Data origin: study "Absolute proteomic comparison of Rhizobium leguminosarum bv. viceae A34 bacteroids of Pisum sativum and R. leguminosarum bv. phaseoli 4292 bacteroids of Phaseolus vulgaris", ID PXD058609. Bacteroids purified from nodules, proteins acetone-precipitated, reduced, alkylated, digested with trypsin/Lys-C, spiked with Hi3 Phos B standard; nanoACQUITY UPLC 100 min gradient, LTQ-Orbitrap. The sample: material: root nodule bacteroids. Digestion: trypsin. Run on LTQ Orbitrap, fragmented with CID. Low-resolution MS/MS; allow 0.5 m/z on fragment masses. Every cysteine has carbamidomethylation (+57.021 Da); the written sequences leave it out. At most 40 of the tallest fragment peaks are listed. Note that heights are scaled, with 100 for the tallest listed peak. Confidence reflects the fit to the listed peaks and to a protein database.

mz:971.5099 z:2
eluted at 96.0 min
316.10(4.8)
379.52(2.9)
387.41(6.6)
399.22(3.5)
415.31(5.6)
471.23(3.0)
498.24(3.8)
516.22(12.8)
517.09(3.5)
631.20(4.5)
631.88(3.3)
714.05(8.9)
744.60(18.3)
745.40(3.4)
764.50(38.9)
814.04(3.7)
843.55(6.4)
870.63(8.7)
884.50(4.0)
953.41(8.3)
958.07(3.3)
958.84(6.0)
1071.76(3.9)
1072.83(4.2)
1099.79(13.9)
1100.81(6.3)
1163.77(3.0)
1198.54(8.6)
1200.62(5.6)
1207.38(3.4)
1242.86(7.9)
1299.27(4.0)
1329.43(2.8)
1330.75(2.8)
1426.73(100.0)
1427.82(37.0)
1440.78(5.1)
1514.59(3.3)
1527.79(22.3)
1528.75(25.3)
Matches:
1. SDLVTPEELDVIEDIVR: very high, 99%
Mods: none | Calculated monoisotopic mass: 1940.9943 Da | Precursor mass error: +5.7 ppm | Share of listed intensity explained: 83% | Bonds covered: 10 of 16 | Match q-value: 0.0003 | Precursor neutral mass: 1941.005 Da
Peak assignments:
631.20 y5+
744.60 y6+
843.55 y7+
1071.76 y9+
1200.62 y10+
1426.73 y12+
714.05 y12++
1527.79 y13+
764.50 y13++
814.04 y14++
870.63 y15++
316.10 b3+
415.31 b4+
516.22 b5+
1099.79 b10+
1198.54 b11+
1440.78 b13+
498.24 b5-H2O+
517.09 b5+ 13C
745.40 y6+ 13C
1100.81 b10+ 13C
1427.82 y12+ 13C
1528.75 y13+ 13C